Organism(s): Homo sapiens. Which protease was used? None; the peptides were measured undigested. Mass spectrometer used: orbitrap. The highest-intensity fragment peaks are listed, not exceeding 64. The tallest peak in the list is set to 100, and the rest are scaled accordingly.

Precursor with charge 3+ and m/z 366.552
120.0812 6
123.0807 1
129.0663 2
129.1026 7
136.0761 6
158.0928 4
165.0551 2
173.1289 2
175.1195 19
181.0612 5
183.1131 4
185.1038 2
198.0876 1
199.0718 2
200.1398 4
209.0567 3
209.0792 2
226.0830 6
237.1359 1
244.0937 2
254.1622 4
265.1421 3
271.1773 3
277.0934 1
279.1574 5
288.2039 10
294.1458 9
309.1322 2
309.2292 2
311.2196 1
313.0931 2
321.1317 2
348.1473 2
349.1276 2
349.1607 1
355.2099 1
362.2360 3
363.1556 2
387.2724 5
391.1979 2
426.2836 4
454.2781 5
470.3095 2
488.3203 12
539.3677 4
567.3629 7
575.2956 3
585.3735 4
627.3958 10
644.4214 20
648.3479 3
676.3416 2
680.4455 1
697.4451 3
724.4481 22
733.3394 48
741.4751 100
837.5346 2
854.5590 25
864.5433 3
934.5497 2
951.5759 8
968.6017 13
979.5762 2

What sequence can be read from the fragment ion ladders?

The neutral mass calculated from the precursor m/z 366.552 and charge 3+ is 1096.634 Da.

y-ion series, C-terminus onward, starting at 19.018 (water plus a proton):
y1 175.1195: +156.1017 = R
y2 288.2039: +113.0844 = L/I
y3 387.2724: +99.0685 = V
y4 488.3203: +101.0479 = T
y5 644.4214: +156.1011 = R
y6 741.4751: +97.0537 = P
y7 854.5590: +113.0839 = L/I
y8 968.6017: +114.0427 = N
Difference between MH+ and the last y ion: 129.04 = E

Peptide match ENLPRTVIR; calc. mass 1096.635 Da. The steps do not tell L from I, so the letters chosen there are not shown by the ladders.

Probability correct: 0.99
Peaks accounted for: 158.09: y1-NH3, 175.12: y1, 226.08: b2-H2O, 244.09: b2, 254.16: PR internal, 271.18: y2-NH3, 288.20: y2, 355.21: PRT internal, 362.24: y6-H2O^2+, 387.27: y3, 454.28: PRTV internal, 470.31: y4-H2O, 488.32: y4, 567.36: PRTVI internal, 627.40: y5-NH3, 644.42: y5, 724.45: y6-NH3, 741.48: y6, 837.53: y7-NH3, 854.56: y7, 951.58: y8-NH3, 968.60: y8